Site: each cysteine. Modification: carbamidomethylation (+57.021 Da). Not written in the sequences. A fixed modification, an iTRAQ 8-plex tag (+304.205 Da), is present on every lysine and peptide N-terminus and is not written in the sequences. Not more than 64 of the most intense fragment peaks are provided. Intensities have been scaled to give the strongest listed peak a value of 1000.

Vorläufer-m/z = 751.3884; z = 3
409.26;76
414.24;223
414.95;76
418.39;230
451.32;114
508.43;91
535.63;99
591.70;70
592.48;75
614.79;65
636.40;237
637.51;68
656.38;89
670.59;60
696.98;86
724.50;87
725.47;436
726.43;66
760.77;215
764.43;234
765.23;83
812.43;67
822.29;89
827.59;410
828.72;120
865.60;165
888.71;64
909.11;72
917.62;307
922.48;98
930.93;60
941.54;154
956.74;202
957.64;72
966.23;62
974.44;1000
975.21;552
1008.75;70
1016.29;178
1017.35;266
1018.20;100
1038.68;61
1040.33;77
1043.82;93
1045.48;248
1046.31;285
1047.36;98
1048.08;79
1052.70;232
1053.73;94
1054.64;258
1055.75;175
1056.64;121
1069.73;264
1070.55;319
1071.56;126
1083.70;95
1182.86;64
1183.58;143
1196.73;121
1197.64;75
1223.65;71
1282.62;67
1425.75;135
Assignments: 827.59 y4; 414.24 y4(2+); 956.74 y5; 1069.73 y6; 535.63 y6(2+); 1182.86 y7; 656.38 y8(2+); 764.43 y10(2+); 822.29 y11(2+); 930.93 y12(2+); 725.47 b3; 812.43 b4; 941.54 b5; 1070.55 b6; 1183.58 b7; 1425.75 b9; 1052.70 y6-17; 726.43 b3+i; 828.72 y4+i; 957.64 y5+i; 1053.73 y6-17+i; 1071.56 b6+i
Peptide candidates: {"SW[Dioxidation]DSEEILEGYKR": 0.90}
Calculated mass: 2251.1582 Da | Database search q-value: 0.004 | Order not fixed by the main ion series: G10-R13

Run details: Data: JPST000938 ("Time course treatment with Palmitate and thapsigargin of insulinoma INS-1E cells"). The sample was obtained from Rattus rattus. Experimental condition: material: INS-1E insulinoma cells; strain: INS-1E. Proteolysis: trypsin. Spectra were acquired by CID fragmentation; the instrument was LTQ Orbitrap Velos. Fragments were measured at unit resolution, so match them within 0.5 m/z.